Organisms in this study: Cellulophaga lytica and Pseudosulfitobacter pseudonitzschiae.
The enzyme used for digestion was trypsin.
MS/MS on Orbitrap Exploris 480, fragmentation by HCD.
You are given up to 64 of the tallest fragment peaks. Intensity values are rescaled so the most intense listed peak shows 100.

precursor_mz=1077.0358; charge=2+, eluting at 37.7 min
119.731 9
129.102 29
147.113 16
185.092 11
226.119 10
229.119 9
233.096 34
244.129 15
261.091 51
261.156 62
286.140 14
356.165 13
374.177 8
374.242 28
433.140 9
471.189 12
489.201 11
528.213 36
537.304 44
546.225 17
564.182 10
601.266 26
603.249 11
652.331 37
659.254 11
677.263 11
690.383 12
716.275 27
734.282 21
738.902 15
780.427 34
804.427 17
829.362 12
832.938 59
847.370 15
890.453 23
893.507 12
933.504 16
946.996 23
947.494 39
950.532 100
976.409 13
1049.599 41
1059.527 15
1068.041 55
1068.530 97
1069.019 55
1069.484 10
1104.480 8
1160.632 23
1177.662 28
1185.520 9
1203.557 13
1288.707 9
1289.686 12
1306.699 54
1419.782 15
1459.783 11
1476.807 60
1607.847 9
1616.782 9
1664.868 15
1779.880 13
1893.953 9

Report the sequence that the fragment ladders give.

Taking the precursor at m/z 1077.0358 with its charge of 2+, we get a neutral mass of 2152.057 Da.

y series, read from the C-terminus, starting from water plus a proton (19.018):
y1 147.113: +128.095 = K
y2 261.156: +114.043 = N
y3 374.242: +113.086 = L/I
y4 537.304: +163.062 = Y
y5 652.331: +115.027 = D
y6 780.427: +128.096 = K
y7 893.507: +113.080 = L/I
y8 950.532: +57.025 = G
y9 1049.599: +99.067 = V
y10 1177.662: +128.063 = Q
y11 1306.699: +129.037 = E
y12 1419.782: +113.083 = L/I
y13 1476.807: +57.025 = G
y14 1607.847: +131.040 = M
y15 1664.868: +57.021 = G
y16 1779.880: +115.012 = D
From the last y ion to the whole peptide (MH+): 373.18 = residues not identified by this step

b ladder from the N-terminus, baseline proton = 1.007:
b2 261.091: +260.084 = a gap, perhaps E + M
b3 374.177: +113.086 = L/I
b4 489.201: +115.024 = D
b5 546.225: +57.024 = G
b6 677.263: +131.038 = M
b7 734.282: +57.019 = G
b8 847.370: +113.088 = L/I
b9 976.409: +129.039 = E
b10 1104.480: +128.071 = Q
b 1616.782: +512.302 = residues not identified by this step

Sequence with mass gaps: (260.084 Da)LDGMGLEQVGLKDYLNK. Leu and Ile weigh the same, so both are written L.

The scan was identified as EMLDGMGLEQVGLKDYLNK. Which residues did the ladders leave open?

260.084: EM, 260.083 by calculation
Calculated mass 2152.054 Da; observed 2152.057 Da.

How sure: very strong, 99%
Annotation: {"y1-H2O": 129.102, "y1": 147.113, "int LD": 229.119, "a2": 233.096, "y2-NH3": 244.129, "b2": 261.091, "y2": 261.156, "int LDG": 286.140, "b3-H2O": 356.165, "b3": 374.177, "y3": 374.242, "b4-H2O": 471.189, "b4": 489.201, "b5-H2O": 528.213, "y4": 537.304, "b5": 546.225, "y5": 652.331, "b6-H2O": 659.254, "b6": 677.263, "b7-H2O": 716.275, "b7": 734.282, "y13²⁺": 738.902, "y6": 780.427, "y14²⁺": 804.427, "b8-H2O": 829.362, "y15²⁺": 832.938, "b8": 847.370, "y16²⁺": 890.453, "y7": 893.507, "y8-NH3": 933.504, "y17²⁺": 946.996, "y17²⁺ isotope": 947.494, "y8": 950.532, "b9": 976.409, "y9": 1049.599, "precursor-H2O²⁺": 1068.041, "precursor-NH3²⁺": 1068.530, "b10": 1104.480, "y10-NH3": 1160.632, "y10": 1177.662, "b11-H2O": 1185.520, "y11-NH3": 1289.686, "y11": 1306.699, "y12": 1419.782, "y13-NH3": 1459.783, "y13": 1476.807, "y14": 1607.847, "b15": 1616.782, "y15": 1664.868, "y16": 1779.880}